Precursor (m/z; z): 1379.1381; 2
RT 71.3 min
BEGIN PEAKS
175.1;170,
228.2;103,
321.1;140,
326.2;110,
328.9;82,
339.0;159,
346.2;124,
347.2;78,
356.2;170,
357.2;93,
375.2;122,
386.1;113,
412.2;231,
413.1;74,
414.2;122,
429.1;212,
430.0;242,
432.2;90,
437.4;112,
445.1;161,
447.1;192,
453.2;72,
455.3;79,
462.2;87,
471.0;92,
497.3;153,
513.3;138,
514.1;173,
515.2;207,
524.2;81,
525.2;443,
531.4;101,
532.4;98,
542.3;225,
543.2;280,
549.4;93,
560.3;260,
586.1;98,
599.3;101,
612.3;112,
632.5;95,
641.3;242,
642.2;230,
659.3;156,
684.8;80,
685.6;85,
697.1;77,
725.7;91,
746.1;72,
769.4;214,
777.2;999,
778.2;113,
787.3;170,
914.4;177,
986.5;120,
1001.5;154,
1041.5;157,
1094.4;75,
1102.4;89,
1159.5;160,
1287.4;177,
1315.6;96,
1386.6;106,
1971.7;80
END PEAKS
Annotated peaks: 175.1 (y1), 328.9 (b3), 412.2 (b4-H2O), 430.0 (b4), 515.2 (a5), 525.2 (b5-H2O), 531.4 (y4-H2O), 543.2 (b5), 549.4 (y4), 684.8 (y13-H2O++), 777.2 (y6), 778.2 (y6 isotope), 914.4 (y7), 1001.5 (y8), 1102.4 (y9), 1159.5 (y10), 1287.4 (y12), 1386.6 (y13)
ID: [-17.0265]-QGC[+57.0215]TIVQPLDM[+15.9949]EVGAGTSHPMTC[+57.0215]LR, probability 90%
Elemental formula: C113H185N33O39S4
Theoretical neutral mass: 2756.2390 Da
Order not shown by the fragments: Q1-C3, V6-E12, G14-A15, P20-M21, T22-L24

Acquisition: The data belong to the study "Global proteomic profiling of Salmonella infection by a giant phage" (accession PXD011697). Biological source: Salmonella phage SPN3US. The study asks whether mass spectrometry can characterise the proteome of the giant Salmonella phage SPN3US during liquid infection of Salmonella Typhimurium. Cultures were infected with phage or mock-infected with buffer and sampled at several time points after infection. Whole-cell proteins were separated by SDS-PAGE and each lane was cut into slices for LC-MS/MS. Conditions of this sample: material: cells; medium: M9CA medium with glucose. The protease here was trypsin. Data were collected on Orbitrap Fusion Lumos. Fragments were measured at unit resolution, so match them within 0.5 m/z.